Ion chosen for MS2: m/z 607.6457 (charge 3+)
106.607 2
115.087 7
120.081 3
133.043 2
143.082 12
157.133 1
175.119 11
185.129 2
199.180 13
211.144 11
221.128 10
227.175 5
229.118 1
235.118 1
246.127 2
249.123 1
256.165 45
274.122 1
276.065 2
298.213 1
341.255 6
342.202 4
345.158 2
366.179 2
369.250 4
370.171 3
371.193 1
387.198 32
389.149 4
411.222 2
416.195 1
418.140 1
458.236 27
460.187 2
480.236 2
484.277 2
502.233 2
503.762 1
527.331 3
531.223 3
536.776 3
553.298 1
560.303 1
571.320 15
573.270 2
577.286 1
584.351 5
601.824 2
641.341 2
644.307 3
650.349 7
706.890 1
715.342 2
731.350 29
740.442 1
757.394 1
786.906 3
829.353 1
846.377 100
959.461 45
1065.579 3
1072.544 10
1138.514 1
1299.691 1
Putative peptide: TFC(cam)IPHGGGGPGVGPVGVR
Conf.: 0.90
Not ruled out: n/a
Elemental formula: C80H125N25O22S | Monoisotopic mass: 1819.9152 Da | Precursor mass error: +0.1 ppm | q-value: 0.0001 | Neutral mass: 1819.915 Da | Order not shown by the fragments: T1-F2, G7-P11, P15-V18
Ions assigned: y1 (175.119), y5 (527.331), y6 (584.351), y8 (740.442), y13 (1065.579), y14^2+ (601.824), y15 (1299.691), y15^2+ (650.349), y16^2+ (706.890), y17^2+ (786.906), b2 (249.123), b12 (1138.514), a2 (221.128), F immonium (120.081), C(cam) immonium (133.043)
Probably co-isolated: AALIDC(cam)LAPDR (2+), giving b2 (143.082), b3 (256.165), b4 (369.250), y3 (387.198), y4 (458.236), b5 (484.277), y5 (571.320), b6 (644.307), y6 (731.350), b7 (757.394), y7 (846.377), y8 (959.461), y9 (1072.544)

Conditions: Digestion enzyme: trypsin. Instrument = Orbitrap Exploris 480; fragmentation = HCD.